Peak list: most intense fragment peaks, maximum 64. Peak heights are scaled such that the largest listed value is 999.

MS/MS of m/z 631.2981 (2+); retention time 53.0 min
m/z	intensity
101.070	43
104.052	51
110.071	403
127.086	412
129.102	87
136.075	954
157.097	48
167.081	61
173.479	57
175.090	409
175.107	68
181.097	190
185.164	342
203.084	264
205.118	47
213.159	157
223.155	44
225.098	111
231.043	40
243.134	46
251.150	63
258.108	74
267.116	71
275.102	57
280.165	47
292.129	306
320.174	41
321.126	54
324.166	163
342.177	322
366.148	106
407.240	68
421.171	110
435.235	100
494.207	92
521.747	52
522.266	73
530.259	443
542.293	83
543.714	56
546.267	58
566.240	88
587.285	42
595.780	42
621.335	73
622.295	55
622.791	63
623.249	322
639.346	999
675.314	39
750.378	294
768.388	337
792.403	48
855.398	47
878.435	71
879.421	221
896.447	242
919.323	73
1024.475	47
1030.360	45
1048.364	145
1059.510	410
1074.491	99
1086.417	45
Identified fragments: 205.118 [y2] | 342.177 [y3] | 542.293 [y5] | 639.346 [y6] | 320.174 [y6++] | 768.388 [y7] | 896.447 [y8] | 1059.510 [y9] | 530.259 [y9++] | 595.780 [y10++] | 203.084 [b2] | 366.148 [b3] | 494.207 [b4] | 623.249 [b5] | 324.166 [y3-H2O] | 621.335 [y6-H2O] | 750.378 [y7-H2O] | 878.435 [y8-H2O] | 879.421 [y8-NH3] | 521.747 [y9-NH3++] | 175.090 [a2] | 622.295 [precursor-H2O++] | 223.155 [internal LH-CO] | 225.098 [internal HS] | 251.150 [internal LH] | 258.108 [internal QE] | 292.129 [internal YQ] | 421.171 [internal YQE] | 435.235 [internal PSLH] | 522.266 [internal PSLHS] | 101.070 [Q immonium] | 104.052 [M immonium] | 110.071 [H immonium] | 136.075 [Y immonium] | 622.791 [precursor-H2O++ isotope]
Suggested sequence: AMYQEPSLHSV
Certainty: 99%
Alternative assignments: none
Formula: C55H84N14O18S | Mass error: +0.6 ppm | Bonds covered: 8 of 10 | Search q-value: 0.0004 | Protein: Fibroblast growth factor 11 (FGF11, Q92914) | Protein positions: 204-214 | Observed mass: 1260.582 Da | Residues whose order the peaks leave open: S7-L8, S10-V11

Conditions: The material is from Homo sapiens. Sample conditions: run type: fraction series; strain: SK-N-MC expressing HLA-A*02:01; material: cells; health: Ewing sarcoma; treatment: interferon gamma; dose: 100 IU/mL; time: 24 h; extract: HLA class I peptides (bb7.2 immunoprecipitation); fraction: 7. Keep in mind that nobody digested this sample with a protease before measuring it. Mass spectrometer Orbitrap Fusion, fragmentation HCD.